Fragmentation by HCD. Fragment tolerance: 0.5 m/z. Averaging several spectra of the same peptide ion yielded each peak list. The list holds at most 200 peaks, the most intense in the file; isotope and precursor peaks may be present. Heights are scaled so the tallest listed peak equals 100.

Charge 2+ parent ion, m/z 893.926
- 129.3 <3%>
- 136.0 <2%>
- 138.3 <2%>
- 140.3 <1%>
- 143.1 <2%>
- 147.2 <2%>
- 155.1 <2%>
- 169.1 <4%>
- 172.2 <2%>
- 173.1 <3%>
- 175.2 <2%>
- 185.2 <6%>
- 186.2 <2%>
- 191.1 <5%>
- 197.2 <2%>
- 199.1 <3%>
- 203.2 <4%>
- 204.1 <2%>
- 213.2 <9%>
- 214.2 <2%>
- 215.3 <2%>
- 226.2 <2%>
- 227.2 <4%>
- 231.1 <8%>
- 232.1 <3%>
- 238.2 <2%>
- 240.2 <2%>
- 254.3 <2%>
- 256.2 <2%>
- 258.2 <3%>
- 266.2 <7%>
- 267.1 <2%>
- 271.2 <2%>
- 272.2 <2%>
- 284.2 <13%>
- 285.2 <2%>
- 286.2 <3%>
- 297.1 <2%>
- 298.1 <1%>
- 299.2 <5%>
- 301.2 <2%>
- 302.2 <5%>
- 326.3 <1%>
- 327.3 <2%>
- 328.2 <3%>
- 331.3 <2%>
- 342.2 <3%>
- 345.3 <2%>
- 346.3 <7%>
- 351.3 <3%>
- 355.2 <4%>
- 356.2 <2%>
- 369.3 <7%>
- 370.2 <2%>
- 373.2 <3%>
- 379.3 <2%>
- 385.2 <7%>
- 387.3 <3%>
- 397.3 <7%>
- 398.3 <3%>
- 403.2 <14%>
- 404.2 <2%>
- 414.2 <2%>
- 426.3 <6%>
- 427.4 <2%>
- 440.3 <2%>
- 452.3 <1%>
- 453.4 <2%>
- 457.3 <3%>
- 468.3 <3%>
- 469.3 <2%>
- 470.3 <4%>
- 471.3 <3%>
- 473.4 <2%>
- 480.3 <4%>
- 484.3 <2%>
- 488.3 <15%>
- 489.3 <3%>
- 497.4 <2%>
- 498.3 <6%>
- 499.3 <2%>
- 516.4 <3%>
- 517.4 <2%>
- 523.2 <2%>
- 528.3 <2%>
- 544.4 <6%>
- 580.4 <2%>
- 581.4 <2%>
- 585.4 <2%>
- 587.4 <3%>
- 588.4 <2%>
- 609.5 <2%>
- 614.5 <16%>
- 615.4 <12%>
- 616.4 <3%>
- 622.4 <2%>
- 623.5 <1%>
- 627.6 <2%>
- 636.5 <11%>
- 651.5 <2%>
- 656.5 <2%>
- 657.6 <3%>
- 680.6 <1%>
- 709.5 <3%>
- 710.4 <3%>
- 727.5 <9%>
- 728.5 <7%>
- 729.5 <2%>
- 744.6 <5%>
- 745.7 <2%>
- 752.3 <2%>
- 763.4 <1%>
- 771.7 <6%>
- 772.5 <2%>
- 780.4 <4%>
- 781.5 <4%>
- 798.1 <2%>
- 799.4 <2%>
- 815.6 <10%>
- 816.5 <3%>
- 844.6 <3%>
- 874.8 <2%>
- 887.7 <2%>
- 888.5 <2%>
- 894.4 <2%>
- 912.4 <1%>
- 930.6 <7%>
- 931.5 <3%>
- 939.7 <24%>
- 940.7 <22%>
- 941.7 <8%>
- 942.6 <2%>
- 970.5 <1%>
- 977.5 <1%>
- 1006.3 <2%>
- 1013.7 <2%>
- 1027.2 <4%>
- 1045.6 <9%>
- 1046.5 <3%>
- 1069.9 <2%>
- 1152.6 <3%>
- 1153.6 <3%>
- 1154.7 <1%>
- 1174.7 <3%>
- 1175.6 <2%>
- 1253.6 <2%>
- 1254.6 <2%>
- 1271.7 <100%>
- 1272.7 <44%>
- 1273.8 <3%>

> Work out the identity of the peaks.
175.2 = y1; 345.3 = y3; 544.4 = y5; 657.6 = y6; 744.6 = y7; 815.6 = y8; 930.6 = y9; 1045.6 = y10; 1174.7 = y11; 1271.7 = y12; 636.5 = y12^2; 231.1 = b2; 346.3 = b3; 403.2 = b4; 516.4 = b5; 727.5 = y7-17; 1254.6 = y12-17; 213.2 = b2-18; 385.2 = b4-18; 498.3 = b5-18; 203.2 = a2; 488.3 = a5; 404.2 = b4 13C; 499.3 = b5-18 13C; 745.7 = y7 13C; 816.5 = y8 13C; 931.5 = y9 13C; 1046.5 = y10 13C; 1175.6 = y11 13C; 1272.7 = y12 13C

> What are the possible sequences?
TEDGIPEDDASIAQLGR, 99%

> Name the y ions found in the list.
y1, y3, y5, y6, y7, y8, y9, y10, y11 and y12.